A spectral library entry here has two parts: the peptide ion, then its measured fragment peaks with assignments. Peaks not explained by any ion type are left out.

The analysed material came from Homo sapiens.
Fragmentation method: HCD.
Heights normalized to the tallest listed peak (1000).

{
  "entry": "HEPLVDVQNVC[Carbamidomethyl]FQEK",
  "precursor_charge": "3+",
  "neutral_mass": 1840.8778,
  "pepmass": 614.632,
  "mass": [101.071, 110.071, 120.080, 129.102, 130.086, 147.112, 185.164, 187.107, 213.159, 215.102, 228.134, 239.113, 243.108, 249.097, 258.143, 267.107, 276.154, 308.105, 342.175, 343.160, 346.171, 356.158, 386.202, 387.185, 395.706, 404.212, 405.692, 425.237, 436.162, 477.243, 516.756, 518.232, 526.745, 551.280, 566.290, 576.312, 608.955, 609.291, 691.338, 694.279, 711.309, 790.406, 810.378, 907.393, 918.464, 924.422, 1032.509, 1035.453, 1052.477],
  "intensity": [135, 101, 171, 182, 56, 88, 101, 113, 81, 136, 89, 87, 108, 65, 69, 305, 89, 40, 54, 50, 85, 50, 63, 75, 186, 98, 52, 171, 54, 306, 159, 70, 47, 211, 163, 277, 78, 114, 1000, 87, 830, 352, 307, 97, 120, 575, 165, 162, 151],
  "annotation": ["imm. Q", "imm. H", "imm. F", "y1-H2O", "y1-NH3", "y1", "int LV-CO", "int VD-CO", "int LV", "int VD", "int VQ", "a2", "int QN", "b2-H2O", "y2-H2O", "b2", "y2", "int C[Carbamidomethyl]F", "int VQN", "int DVQ", "b6 2+", "y5 2+", "y3-H2O", "y3-NH3", "b7 2+", "y3", "y6 2+", "int PLVD", "int C[Carbamidomethyl]FQ", "b4", "b9 2+", "y8-NH3 2+", "y8 2+", "y4", "b10 2+", "b5", "p-NH3 3+", "p-NH3 3+ isotope", "b6", "y5-NH3", "y5", "b7", "y6", "y7-NH3", "b8", "y7", "b9", "y8-NH3", "y8"]
}
Certainty: very high, 99%

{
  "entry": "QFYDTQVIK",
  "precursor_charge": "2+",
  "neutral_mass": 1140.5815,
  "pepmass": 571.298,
  "mass": [101.071, 120.081, 129.102, 130.086, 136.076, 147.113, 217.082, 244.166, 248.138, 258.123, 259.106, 260.197, 276.135, 279.098, 327.131, 329.181, 345.140, 359.266, 421.183, 433.739, 444.208, 470.295, 487.321, 508.206, 536.213, 562.292, 588.370, 638.249, 685.386, 703.396, 765.320, 864.379, 866.469, 1013.539],
  "intensity": [138, 421, 424, 293, 1000, 494, 34, 97, 226, 161, 31, 230, 47, 85, 48, 46, 100, 133, 35, 33, 124, 33, 33, 46, 98, 428, 274, 79, 89, 422, 259, 164, 380, 72],
  "annotation": ["a1", "imm. F", "y1-H2O", "y1-NH3", "imm. Y", "y1", "int DT", "y4 2+", "a2", "b2-H2O", "b2-NH3", "y2", "b2", "int YD", "int DTQ-H2O", "int TQV", "int DTQ", "y3", "b3-H2O", "y7 2+", "int DTQV", "y4-NH3", "y4", "int YDTQ", "b4-H2O", "p-H2O 2+", "y5", "b5-NH3", "y6-H2O", "y6", "b6-H2O", "b7-H2O", "y7", "y8"]
}
Certainty: very high, 99%

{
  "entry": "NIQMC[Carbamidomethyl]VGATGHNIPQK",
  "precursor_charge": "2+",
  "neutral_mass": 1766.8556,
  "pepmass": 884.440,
  "mass": [129.102, 200.139, 226.119, 228.134, 260.106, 356.192, 372.223, 485.306, 487.234, 761.870, 762.360, 770.868, 793.430, 894.481, 965.509, 1022.539, 1121.607, 1169.514, 1281.634, 1396.649, 1412.679],
  "intensity": [153, 804, 276, 526, 83, 585, 1000, 80, 164, 114, 176, 97, 125, 162, 101, 648, 234, 74, 344, 293, 320],
  "annotation": ["y1-H2O", "a2", "int PQ", "b2", "int QM", "b3", "y3", "y4", "b4", "y14-H2O 2+", "y14-NH3 2+", "y14 2+", "y7", "y8", "y9", "y10", "y11", "b11", "y12", "b13", "y13"]
}
Certainty: very high, 99%

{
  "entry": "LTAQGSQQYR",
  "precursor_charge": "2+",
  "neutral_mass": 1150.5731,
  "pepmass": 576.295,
  "mass": [84.045, 86.097, 101.071, 145.097, 155.082, 158.093, 173.092, 175.119, 187.144, 197.128, 200.103, 215.139, 268.165, 301.151, 338.182, 424.704, 433.709, 466.239, 469.232, 594.301, 681.331, 738.352, 849.386, 866.410, 937.448, 1038.498],
  "intensity": [143, 847, 244, 138, 83, 64, 114, 400, 478, 533, 204, 407, 277, 53, 154, 178, 78, 106, 81, 94, 184, 1000, 150, 360, 490, 105],
  "annotation": ["imm. Q-NH3", "imm. L/I", "imm. Q", "int TA-CO", "int TA-H2O", "y1-NH3", "int TA", "y1", "a2", "b2-H2O", "int AQ", "b2", "b3-H2O", "int TAQ", "y2", "y7-H2O 2+", "y7 2+", "y3", "y8 2+", "y4", "y5", "y6", "y7-NH3", "y7", "y8", "y9"]
}
Certainty: very high, 99%

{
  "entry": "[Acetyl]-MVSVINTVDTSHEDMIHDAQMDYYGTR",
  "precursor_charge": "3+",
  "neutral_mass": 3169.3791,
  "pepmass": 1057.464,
  "mass": [273.126, 342.148, 360.160, 441.217, 459.228, 572.311, 659.314, 787.396, 905.380, 967.429, 1085.449, 1104.484, 1142.960, 1192.489, 1219.508, 1243.019, 1291.529, 1300.053, 1348.075, 1356.586, 1449.633],
  "intensity": [333, 783, 316, 1000, 413, 162, 185, 122, 188, 205, 117, 172, 227, 215, 132, 280, 199, 721, 189, 813, 244],
  "annotation": ["b2", "b3-H2O", "b3", "b4-H2O", "b4", "b5", "y5", "b7", "y7", "b17-H2O 2+", "y18 2+", "y9", "y19 2+", "y20 2+", "y10", "y21 2+", "y22-NH3 2+", "y22 2+", "y23-NH3 2+", "y11", "y25 2+"]
}
Certainty: very high, 99%